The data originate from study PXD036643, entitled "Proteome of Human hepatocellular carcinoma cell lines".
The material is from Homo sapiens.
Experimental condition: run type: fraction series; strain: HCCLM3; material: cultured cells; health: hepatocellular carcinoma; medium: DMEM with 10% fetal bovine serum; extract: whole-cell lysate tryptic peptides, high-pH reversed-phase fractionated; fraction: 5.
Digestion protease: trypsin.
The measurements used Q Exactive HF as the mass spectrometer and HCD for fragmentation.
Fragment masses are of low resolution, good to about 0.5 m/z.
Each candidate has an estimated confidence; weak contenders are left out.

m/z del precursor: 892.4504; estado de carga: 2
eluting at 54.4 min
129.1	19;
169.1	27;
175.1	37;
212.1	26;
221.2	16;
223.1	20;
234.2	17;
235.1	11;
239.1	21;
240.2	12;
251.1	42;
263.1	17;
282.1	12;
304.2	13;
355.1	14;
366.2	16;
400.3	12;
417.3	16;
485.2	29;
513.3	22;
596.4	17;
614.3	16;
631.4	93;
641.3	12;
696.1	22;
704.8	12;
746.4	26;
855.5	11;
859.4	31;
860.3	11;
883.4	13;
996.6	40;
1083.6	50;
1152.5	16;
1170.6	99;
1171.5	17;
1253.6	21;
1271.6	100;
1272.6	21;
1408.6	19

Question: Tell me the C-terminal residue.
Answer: R (arginine).

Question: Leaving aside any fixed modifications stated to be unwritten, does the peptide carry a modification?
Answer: No.

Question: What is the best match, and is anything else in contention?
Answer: FDLHTSSHLDTLLER (confidence 99%)

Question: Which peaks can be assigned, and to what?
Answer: y11 = 1271.6 | y10 = 1170.6 | y5 = 631.4 | y9 = 1083.6 | y8 = 996.6 | y1 = 175.1 | y7 = 859.4 | a4 = 485.2 | y6 = 746.4 | y12-18^2+ = 696.1 | b4 = 513.3 | y11 M+1 = 1272.6 | y11-18 = 1253.6 | y12 = 1408.6 | b2 = 263.1 | y10 M+1 = 1171.5 | b5-18 = 596.4 | b5 = 614.3 | y3 = 417.3 | y10-18 = 1152.5 | precursor-18^2+ = 883.4 | y2 = 304.2 | y12^2+ = 704.8 | y3-17 = 400.3 | y7 M+1 = 860.3

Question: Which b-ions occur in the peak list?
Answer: b2, b4 and b5.

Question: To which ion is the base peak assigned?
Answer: That's y11 at m/z 1271.6, in other words the last 11 residues (TSSHLDTLLER), charge 1+.

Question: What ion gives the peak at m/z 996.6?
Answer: The identity of the m/z 996.6 peak is y8: the last 8 residues (HLDTLLER), charge 1+.

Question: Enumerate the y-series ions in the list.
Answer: y1, y2, y3, y5, y6, y7, y8, y9, y10, y11 and y12.